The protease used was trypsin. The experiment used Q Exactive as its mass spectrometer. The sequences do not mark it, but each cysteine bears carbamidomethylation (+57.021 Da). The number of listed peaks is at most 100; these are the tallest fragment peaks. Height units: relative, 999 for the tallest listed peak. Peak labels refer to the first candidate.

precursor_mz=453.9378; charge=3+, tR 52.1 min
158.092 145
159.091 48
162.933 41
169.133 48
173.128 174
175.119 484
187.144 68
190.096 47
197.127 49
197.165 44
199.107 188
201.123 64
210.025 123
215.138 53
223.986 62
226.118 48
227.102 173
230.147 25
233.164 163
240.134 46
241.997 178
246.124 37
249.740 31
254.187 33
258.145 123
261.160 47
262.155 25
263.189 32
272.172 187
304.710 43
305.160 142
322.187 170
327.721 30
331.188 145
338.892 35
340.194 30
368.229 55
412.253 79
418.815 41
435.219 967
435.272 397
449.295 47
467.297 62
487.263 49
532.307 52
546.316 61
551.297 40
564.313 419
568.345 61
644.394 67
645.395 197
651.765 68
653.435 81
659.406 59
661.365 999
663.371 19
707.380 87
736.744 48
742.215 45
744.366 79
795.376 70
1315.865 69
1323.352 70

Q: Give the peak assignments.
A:
175.119,y1 +R
322.187,y2 +F
435.272,y3 +L
564.313,y4 +E
661.365,y5 +P
331.188,y5++
258.145,b2 +EK
158.092,y1-NH3
305.160,y2-NH3
240.134,b2-H2O
368.229,b3-H2O
467.297,b4-H2O
568.345,b5-H2O
230.147,a2
173.128,internal VT-CO
187.144,internal TI-CO
197.127,internal TI-H2O
199.107,internal PE-CO
201.123,internal VT
215.138,internal TI
227.102,internal PE
233.164,internal LF-CO
261.160,internal LF

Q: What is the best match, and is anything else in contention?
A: EKKVTIPELFR (0.99)